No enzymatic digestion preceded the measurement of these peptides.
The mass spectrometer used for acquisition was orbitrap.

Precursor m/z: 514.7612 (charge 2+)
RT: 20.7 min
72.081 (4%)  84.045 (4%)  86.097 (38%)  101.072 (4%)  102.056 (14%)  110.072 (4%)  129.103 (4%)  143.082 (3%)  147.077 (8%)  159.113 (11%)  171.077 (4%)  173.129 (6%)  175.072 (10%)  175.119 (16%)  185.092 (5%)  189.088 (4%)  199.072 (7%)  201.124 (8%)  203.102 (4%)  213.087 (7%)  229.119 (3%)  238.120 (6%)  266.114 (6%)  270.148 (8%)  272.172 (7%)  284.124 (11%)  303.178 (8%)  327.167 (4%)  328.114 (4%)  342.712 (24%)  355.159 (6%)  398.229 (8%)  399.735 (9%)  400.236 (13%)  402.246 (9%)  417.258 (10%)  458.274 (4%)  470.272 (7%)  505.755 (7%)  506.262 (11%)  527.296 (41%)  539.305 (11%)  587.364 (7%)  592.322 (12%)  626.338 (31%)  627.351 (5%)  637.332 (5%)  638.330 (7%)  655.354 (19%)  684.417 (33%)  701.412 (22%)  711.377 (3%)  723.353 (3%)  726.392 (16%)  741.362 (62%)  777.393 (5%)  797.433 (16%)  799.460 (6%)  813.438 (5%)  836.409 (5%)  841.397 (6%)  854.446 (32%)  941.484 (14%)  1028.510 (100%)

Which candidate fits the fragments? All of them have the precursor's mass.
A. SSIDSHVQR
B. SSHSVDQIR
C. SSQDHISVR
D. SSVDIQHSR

A, peptide SSIDSHVQR. Compare the matched b and y ions: 9 for A, 4 for B, 5 for C and 4 for D.

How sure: 0.99
Peaks accounted for: 175.119 y1, 303.178 y2, 402.246 y3, 539.305 y4, 626.338 y5, 741.362 y6, 854.446 y7, 941.484 y8, 175.072 b2, 723.353 y6-H2O, 270.148 b3-H2O, 147.077 a2, 505.755 precursor-H2O^2, 1028.510 precursor, 72.081 immonium V, 84.045 immonium Q-NH3, 86.097 immonium L/I, 101.072 immonium Q, 110.072 immonium H